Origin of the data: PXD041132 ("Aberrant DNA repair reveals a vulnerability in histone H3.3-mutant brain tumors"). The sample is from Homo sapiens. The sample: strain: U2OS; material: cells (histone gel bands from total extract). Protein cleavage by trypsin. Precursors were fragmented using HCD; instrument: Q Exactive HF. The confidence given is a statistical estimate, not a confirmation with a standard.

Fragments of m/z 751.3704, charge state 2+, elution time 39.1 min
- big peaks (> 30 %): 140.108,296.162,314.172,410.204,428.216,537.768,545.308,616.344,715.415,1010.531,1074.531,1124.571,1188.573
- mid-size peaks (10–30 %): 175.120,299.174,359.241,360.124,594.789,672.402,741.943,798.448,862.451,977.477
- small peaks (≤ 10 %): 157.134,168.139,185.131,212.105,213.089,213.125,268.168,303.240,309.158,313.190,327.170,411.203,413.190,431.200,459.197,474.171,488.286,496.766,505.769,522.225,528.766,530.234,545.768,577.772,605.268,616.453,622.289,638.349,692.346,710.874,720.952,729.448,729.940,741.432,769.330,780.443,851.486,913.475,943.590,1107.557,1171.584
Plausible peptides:
1. EK[Propionyl]NPDM[Oxidation]VAGEK[Propionyl]R [0.90]
Elemental formula: C62H104N18O23S; Bond coverage: 10 of 11; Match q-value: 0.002; Protein's organism: Homo sapiens
Fragment assignments: [(1074.531, "y9"), (1010.531, "y9-CH4SO"), (296.162, "b2-H2O"), (616.344, "y5"), (545.308, "y4"), (410.204, "b3-H2O"), (314.172, "b2"), (537.768, "y9²⁺"), (1188.573, "y10"), (715.415, "y6"), (428.216, "b3"), (1124.571, "y10-CH4SO"), (862.451, "y7"), (359.241, "y2"), (175.120, "y1"), (798.448, "y7-CH4SO"), (360.124, "int PDM[Oxidation]"), (594.789, "y10²⁺"), (977.477, "y8"), (299.174, "int K[Propionyl]N"), (622.289, "b5-H2O"), (505.769, "y9-CH4SO²⁺"), (913.475, "y8-CH4SO"), (530.234, "int PDM[Oxidation]VA"), (488.286, "y3"), (212.105, "int NP"), (213.089, "int PD"), (528.766, "y9-H2O²⁺"), (769.330, "b6-H2O")]